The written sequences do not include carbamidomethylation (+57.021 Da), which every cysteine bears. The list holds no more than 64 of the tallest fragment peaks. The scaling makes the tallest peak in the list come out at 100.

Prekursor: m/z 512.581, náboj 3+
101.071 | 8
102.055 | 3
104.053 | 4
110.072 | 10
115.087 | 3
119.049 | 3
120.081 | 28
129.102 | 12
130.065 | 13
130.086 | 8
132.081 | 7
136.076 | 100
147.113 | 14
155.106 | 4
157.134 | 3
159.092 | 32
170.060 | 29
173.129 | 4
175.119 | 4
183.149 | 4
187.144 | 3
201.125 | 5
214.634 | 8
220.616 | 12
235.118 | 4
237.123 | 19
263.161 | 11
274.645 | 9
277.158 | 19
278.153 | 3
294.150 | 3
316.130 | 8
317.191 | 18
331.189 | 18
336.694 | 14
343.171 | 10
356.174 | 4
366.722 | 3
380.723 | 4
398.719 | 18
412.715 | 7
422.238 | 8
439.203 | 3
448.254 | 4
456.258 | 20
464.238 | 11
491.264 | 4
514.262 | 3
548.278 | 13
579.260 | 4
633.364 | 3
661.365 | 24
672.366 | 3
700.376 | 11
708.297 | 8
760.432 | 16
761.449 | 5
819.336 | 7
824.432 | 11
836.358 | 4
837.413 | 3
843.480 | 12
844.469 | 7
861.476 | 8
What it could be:
1. ADRIPFQEDWMK: 0.99
Modifications: none
Elemental formula: C69H102N18O20S
Bond coverage: 9 of 11
Protein match: GDP-fucose protein O-fucosyltransferase 2 (POFUT2, Q9Y2G5)
Location: 264-275
Taxon: Homo sapiens
Neutral mass: 1534.721 Da
Peptide ends: one end was not made by the enzyme
Stretches of unproven order: A1-R3
Annotation:
imm. W: 159.092
imm. F: 120.081
b4: 456.258
b5++: 277.158
y1: 147.113
y1-H2O: 129.102
y3: 464.238
b6: 700.376
b3: 343.171
y1-NH3: 130.086
y5: 708.297
imm. Q: 101.071
y6-NH3: 819.336
y4: 579.260
y6: 836.358
imm. M: 104.053
y2: 278.153
imm. E: 102.055

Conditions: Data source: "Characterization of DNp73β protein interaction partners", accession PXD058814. Origin (species): Homo sapiens. The sample: strain: Saos-2; material: cells; genotype: adenoviral overexpression of DNp73beta; extract: co-immunoprecipitate. Proteolysis was carried out with trypsin. Peptides were fragmented with HCD and the spectra were recorded on Q Exactive HF.